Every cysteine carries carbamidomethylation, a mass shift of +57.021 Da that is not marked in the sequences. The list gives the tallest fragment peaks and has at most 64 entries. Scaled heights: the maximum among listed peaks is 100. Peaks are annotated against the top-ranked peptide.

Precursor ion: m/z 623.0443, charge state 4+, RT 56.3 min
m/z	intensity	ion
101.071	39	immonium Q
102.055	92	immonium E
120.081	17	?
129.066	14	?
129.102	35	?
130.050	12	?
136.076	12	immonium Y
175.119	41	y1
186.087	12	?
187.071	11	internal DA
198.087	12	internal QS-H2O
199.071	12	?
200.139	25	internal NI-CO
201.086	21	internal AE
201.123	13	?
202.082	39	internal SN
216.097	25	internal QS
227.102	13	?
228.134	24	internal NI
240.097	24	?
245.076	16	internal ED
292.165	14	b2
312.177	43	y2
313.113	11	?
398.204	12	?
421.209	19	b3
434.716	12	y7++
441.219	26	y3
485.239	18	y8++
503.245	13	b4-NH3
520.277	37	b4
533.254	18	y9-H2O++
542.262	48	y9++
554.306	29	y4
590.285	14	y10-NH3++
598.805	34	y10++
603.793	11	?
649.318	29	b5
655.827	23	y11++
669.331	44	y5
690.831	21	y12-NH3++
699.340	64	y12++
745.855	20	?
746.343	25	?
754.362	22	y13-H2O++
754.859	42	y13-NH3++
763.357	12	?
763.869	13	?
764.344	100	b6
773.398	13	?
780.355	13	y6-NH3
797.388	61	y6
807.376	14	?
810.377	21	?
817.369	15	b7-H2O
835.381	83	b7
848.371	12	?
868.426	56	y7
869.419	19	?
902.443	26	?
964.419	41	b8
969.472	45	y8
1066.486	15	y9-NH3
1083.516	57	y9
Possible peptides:
* KYEVEDAEQSNINTAQDLEHR	0.99
PTMs: none | Mass error: +0.6 ppm | Protein match: Eukaryotic translation initiation factor 3 subunit B (AXG93_2646s1190, A0A176W7B0) | Organism: Marchantia polymorpha | Order not fixed by the main ion series: K1-Y2

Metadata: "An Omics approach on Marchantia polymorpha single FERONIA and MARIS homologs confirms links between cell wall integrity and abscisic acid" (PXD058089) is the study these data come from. Biological source: Marchantia polymorpha. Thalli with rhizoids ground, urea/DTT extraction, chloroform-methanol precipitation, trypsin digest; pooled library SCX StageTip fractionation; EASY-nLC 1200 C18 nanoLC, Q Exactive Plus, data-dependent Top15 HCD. Conditions of this sample: run type: fraction series; material: thallus with rhizoids; pooled conditions: Tak-1, Tak-2, Mpfer-1, Mpmri-1; extract: strong cation exchange fractionation; fraction: SCX fraction 7. The protease here was trypsin. Fragment spectra were generated by HCD and measured on Q Exactive Plus.